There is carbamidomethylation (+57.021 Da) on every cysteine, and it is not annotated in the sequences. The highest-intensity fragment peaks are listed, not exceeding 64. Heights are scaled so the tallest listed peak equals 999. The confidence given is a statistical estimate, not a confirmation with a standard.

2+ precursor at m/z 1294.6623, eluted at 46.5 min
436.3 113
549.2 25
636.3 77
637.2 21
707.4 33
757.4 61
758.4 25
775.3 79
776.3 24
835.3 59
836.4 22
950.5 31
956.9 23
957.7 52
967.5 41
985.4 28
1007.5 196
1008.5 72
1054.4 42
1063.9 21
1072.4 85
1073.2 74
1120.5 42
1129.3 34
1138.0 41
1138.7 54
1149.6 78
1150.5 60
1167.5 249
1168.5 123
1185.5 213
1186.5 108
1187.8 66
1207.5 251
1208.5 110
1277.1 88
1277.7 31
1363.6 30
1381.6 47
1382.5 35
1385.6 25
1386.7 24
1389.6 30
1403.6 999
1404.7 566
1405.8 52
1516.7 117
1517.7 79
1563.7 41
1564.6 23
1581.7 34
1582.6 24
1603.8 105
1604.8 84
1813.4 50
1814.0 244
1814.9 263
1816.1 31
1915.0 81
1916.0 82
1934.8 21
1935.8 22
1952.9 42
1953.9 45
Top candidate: DVVMTQTPLSLPVSLGDQASISCR(+14.02), strong
Modified residues: methylation on R24; Formula: C109H186N30O38S2; Precursor mass error: +4.4 ppm; Cleavages seen: 15 of 23; Order taken from the database: D1-V3, M4-Q6, P8-L9, P12-V13, S22-R24
Peak annotations: 436.3 (y3) | 549.2 (y4) | 636.3 (y5) | 637.2 (y5 13C) | 707.4 (y6) | 757.4 (b7-18) | 775.3 (b7) | 776.3 (b7 13C) | 835.3 (y7) | 836.4 (y7 13C) | 950.5 (y8) | 967.5 (b9-18) | 985.4 (b9) | 1007.5 (y9) | 1008.5 (y9 13C) | 1054.4 (b10-18) | 1072.4 (b10) | 1120.5 (y10) | 1138.0 (y21^2+) | 1167.5 (b11-18) | 1185.5 (b11) | 1186.5 (b11 13C) | 1207.5 (y11) | 1208.5 (y11 13C) | 1363.6 (b13-18) | 1381.6 (b13) | 1382.5 (b13 13C) | 1385.6 (y13-18) | 1403.6 (y13) | 1404.7 (y13 13C) | 1516.7 (y14) | 1517.7 (y14 13C) | 1581.7 (b15) | 1582.6 (b15 13C) | 1603.8 (y15) | 1604.8 (y15 13C) | 1814.0 (y17) | 1814.9 (y17 13C) | 1915.0 (y18) | 1916.0 (y18 13C) | 1952.9 (b19) | 1953.9 (b19 13C)

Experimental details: Protease used: trypsin. Measured on LTQ Orbitrap. Fragments were measured at unit resolution, so match them within 0.5 m/z.